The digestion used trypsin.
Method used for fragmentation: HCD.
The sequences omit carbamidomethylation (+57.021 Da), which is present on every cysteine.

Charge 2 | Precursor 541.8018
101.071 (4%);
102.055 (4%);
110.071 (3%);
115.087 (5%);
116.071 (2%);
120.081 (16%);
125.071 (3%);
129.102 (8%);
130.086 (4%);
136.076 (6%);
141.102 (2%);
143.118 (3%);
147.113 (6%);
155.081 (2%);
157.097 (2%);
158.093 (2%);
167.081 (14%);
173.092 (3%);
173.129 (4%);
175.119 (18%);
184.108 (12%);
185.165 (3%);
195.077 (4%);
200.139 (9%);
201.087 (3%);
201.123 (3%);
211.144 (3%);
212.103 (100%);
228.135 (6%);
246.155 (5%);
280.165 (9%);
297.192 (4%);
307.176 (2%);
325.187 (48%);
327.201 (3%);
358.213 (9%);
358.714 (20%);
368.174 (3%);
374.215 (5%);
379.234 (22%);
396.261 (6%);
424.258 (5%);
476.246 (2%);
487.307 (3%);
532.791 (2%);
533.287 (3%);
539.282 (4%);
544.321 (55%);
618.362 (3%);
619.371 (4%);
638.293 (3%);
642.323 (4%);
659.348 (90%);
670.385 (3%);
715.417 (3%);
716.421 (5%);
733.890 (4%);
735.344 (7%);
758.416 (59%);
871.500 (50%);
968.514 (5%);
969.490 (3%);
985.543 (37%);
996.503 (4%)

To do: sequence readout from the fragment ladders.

The 2+ precursor at m/z 541.8018 corresponds to a neutral mass of 1081.589 Da.

y ladder from the C-terminus, baseline water + proton = 19.018:
y1 175.119: +156.101 = R
y2 246.155: +71.036 = A
y3 374.215: +128.060 = Q
y5 544.321: +170.106 = a gap, perhaps A + V, or G + L/I
y6 659.348: +115.027 = perhaps D
y7 758.416: +99.068 = V
y8 871.500: +113.084 = L/I
y9 985.543: +114.043 = N
MH+ minus the last y ion: 97.05 = P

b ladder as read from the N-terminus, with a proton (1.007) as the base:
b2 212.103: +211.096 = a gap, perhaps N + P
b3 325.187: +113.084 = L/I
b4 424.258: +99.071 = V
b5 539.282: +115.024 = perhaps D

Reading, N- to C-terminus: PNLV<gap 115.024><gap 170.106>QAR (unresolved stretches are given as masses). Each L may be isoleucine.

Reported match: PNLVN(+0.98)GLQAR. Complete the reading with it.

The gap of 115.024 is N(+0.98), calculated 115.027.
The gap of 170.106 is GL, calculated 170.106.
Calculated mass 1081.588 Da; observed 1081.589 Da.

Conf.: 99%
Fragment annotation: 101.071 [Imm-Q]; 158.093 [y1-NH3]; 175.119 [y1]; 184.108 [a2]; 195.077 [b2-NH3]; 200.139 [internal NL-CO]; 212.103 [b2]; 228.135 [internal NL]; 246.155 [y2]; 297.192 [a3]; 307.176 [b3-H2O]; 325.187 [b3]; 327.201 [internal NLV]; 374.215 [y3]; 396.261 [a4]; 424.258 [b4]; 532.791 [precursor-H2O^2]; 533.287 [precursor-NH3^2]; 539.282 [b5]; 544.321 [y5]; 642.323 [y6-NH3]; 659.348 [y6]; 758.416 [y7]; 871.500 [y8]; 968.514 [y9-NH3]; 985.543 [y9]